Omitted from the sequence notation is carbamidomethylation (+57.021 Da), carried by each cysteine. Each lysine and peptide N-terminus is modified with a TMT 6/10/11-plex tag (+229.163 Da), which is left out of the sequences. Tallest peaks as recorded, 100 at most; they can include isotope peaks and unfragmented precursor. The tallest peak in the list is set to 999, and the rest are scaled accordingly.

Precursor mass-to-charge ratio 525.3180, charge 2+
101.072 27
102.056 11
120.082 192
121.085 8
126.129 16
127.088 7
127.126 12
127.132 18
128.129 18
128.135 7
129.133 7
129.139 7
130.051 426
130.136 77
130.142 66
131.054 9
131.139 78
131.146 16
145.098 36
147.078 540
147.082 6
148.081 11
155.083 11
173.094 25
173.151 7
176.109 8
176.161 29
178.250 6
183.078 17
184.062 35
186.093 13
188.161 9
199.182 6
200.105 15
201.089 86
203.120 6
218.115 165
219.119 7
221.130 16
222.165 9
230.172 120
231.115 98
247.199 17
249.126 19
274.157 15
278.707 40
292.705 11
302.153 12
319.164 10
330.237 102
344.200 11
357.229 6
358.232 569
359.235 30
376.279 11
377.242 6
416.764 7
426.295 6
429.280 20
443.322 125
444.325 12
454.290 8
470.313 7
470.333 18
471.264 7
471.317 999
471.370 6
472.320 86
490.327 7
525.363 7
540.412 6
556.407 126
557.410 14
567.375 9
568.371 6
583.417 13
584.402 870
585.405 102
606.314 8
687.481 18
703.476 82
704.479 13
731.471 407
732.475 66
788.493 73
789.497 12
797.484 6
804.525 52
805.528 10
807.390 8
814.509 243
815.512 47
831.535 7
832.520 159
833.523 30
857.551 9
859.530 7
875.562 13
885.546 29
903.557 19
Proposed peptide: QLIFTAQ [confident]
Chemical formula: C46[13C]4H81N10[15N]O13
Bond coverage: 6 of 6
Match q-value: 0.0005
Protein match: Pyridoxamine 5'-phosphate oxidase-related FMN-binding (Dhaf_0013, B8FXX7)
Position in protein: 89-95
Species: Desulfitobacterium hafniense
Termini: one end was not made by the enzyme
Order not shown by the fragments: none
Explained peaks:
147.078  y1
218.115  y2
319.164  y3
358.232  b1
471.317  b2
584.402  b3
731.471  b4
832.520  b5
903.557  b6
200.105  y2-H2O
201.089  y2-NH3
454.290  b2-NH3
567.375  b3-NH3
814.509  b5-H2O
885.546  b6-H2O
330.237  a1
443.322  a2
556.407  a3
703.476  a4
804.525  a5
875.562  a6
145.098  int(TA-CO)
155.083  int(TA-H2O)
173.094  int(TA)
221.130  int(FT-CO)
231.115  int(FT-H2O)
249.126  int(FT)
101.072  immonium Q
120.082  immonium F
230.172  intact tag
126.129  reporter ion
127.126  reporter ion
127.132  reporter ion
128.129  reporter ion
128.135  reporter ion
129.133  reporter ion
129.139  reporter ion
130.136  reporter ion
130.142  reporter ion
131.139  reporter ion
131.146  reporter ion
121.085  immonium F iso1
148.081  y1 iso1
219.119  y2 iso1
359.235  b1 iso1
444.325  a2 iso1
472.320  b2 iso1
557.410  a3 iso1
585.405  b3 iso1
704.479  a4 iso1
732.475  b4 iso1
805.528  a5 iso1
815.512  b5-H2O iso1
833.523  b5 iso1

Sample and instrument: Organism of origin: Desulfitobacterium hafniense DCB-2. Cell pellets sonicated, SDS-solubilised, FASP digestion with Lys-C/trypsin, TMT10plex labelling, pooled, OFF-Gel fractionation into 12 fractions; nano RP C18 LC on Orbitrap Fusion Lumos, top-speed DDA with HCD. The sample: strain: DCB-2; material: cells; extract: OFF-Gel peptide fraction; fraction: 02. Enzyme used for proteolysis: trypsin. Fragmentation: HCD; instrument: Orbitrap Fusion Lumos.